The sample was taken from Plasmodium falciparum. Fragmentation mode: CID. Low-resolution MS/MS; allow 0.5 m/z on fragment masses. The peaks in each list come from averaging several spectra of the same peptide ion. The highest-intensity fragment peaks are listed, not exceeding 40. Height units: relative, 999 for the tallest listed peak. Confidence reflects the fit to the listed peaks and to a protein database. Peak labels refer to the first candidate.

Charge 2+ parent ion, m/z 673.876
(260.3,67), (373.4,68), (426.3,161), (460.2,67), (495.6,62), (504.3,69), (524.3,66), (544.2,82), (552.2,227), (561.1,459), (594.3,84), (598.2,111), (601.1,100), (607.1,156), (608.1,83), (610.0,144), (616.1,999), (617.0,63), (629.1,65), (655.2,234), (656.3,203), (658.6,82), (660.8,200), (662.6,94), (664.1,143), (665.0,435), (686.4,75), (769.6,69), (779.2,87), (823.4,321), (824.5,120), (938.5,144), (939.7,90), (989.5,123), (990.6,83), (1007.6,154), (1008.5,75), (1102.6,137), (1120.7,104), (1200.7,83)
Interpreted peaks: 260.3 = y2 | 373.4 = y3 | 426.3 = b4-H3PO4 | 495.6 = b9-H3PO4^2+ | 504.3 = y9-H3PO4^2+ | 524.3 = b4 | 544.2 = b9^2+ or y9-H2O^2+ | 561.1 = y10-H3PO4^2+ | 610.0 = y10^2+ | 665.0 = precursor-H2O^2+ | 686.4 = y6 | 823.4 = y7 | 824.5 = y7 isotope | 938.5 = y8 | 939.7 = y8 isotope | 989.5 = b9-H3PO4 | 990.6 = b9-H3PO4 isotope | 1007.6 = y9-H3PO4 | 1008.5 = y9-H3PO4 isotope | 1102.6 = b10-H3PO4 | 1120.7 = y10-H3PO4 | 1200.7 = b10
Peptide call: KLS(+79.97)DHISLLLK
Confidence in the match: confident
PTMs: phosphorylation on S3; Molecular formula: C58H104N15O19P; Share of listed intensity explained: 50%; Cleavages seen: 7 of 10